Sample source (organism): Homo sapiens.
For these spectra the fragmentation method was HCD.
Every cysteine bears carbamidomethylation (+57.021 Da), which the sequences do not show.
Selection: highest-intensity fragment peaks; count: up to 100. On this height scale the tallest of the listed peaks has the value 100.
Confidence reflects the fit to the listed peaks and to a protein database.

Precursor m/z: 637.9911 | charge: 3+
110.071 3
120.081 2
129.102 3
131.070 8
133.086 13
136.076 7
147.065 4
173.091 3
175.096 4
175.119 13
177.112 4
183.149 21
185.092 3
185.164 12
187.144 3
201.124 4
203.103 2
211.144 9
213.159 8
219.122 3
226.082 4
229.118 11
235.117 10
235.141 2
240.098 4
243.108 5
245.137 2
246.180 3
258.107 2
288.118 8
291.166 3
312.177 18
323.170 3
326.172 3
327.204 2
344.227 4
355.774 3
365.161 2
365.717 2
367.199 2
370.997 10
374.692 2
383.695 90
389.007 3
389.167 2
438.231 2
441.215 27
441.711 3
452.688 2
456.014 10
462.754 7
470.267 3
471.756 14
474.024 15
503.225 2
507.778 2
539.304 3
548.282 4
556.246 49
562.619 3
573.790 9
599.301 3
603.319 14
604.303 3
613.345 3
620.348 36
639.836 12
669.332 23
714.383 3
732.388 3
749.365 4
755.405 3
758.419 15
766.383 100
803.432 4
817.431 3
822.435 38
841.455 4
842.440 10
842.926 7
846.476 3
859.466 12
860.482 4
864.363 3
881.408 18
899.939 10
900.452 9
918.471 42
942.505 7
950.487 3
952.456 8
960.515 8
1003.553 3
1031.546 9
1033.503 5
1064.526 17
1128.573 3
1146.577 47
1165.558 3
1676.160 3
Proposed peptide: LDYRPLTTADPIDEHR
Est. probability: 0.99
Modified residues: none
Chemical formula: C83H130N24O28
Precursor error: +1.5 ppm
Backbone bonds with an ion: 14 of 15
Organism: Homo sapiens
Measured neutral mass: 1910.951 Da
Fragment annotation:
110.071 immonium H
136.076 immonium Y
173.091 internal TA
175.119 y1
183.149 internal PL-CO
185.092 internal TT-H2O
201.124 a2
203.103 internal TT
211.144 internal PL
229.118 b2
288.118 internal TAD
312.177 y2
323.170 b5^2
326.172 internal DPI
374.692 y6-H2O^2
383.695 y6^2
389.167 internal TTAD
441.215 y3
471.756 b8-H2O^2
548.282 b4
556.246 y4
573.790 b10^2
599.301 internal PLTTAD
669.332 y5
758.419 b6
766.383 y6
841.455 b7-H2O
859.466 b7
881.408 y7
899.939 y15^2
942.505 b8-H2O
960.515 b8
1003.553 a9
1031.546 b9
1128.573 b10-H2O
1146.577 b10